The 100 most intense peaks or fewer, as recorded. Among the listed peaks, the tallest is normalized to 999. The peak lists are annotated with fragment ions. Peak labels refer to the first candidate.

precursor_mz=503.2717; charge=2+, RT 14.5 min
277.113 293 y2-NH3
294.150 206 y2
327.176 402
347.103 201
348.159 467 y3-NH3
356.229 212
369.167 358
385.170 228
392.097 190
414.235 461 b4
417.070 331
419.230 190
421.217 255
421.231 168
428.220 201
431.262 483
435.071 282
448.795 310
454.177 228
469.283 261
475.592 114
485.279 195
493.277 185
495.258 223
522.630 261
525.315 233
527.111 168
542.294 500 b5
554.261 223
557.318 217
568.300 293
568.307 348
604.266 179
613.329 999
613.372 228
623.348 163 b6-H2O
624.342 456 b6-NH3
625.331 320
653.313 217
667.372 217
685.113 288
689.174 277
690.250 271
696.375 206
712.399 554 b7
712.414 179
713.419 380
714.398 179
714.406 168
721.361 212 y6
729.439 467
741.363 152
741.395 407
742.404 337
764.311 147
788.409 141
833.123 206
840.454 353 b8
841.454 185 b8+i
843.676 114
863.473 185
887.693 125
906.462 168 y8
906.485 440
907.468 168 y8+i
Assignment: VGKEQVAQF
Probability: 0.98
PTMs: none; Precursor error: -0.2 ppm; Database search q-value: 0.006; Protein: RING finger protein 215 (Rnf215, Q5SPX3); Position in protein: 118-126; Protein's organism: Mus musculus; Order taken from the database: G2-K3, V6-A7

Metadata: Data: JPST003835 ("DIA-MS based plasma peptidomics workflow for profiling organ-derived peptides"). Organism: Mus musculus. The sample: material: plasma; extract: endogenous peptide extract. Note that the peptides were measured with no protease digestion. Data were collected on timsTOF HT.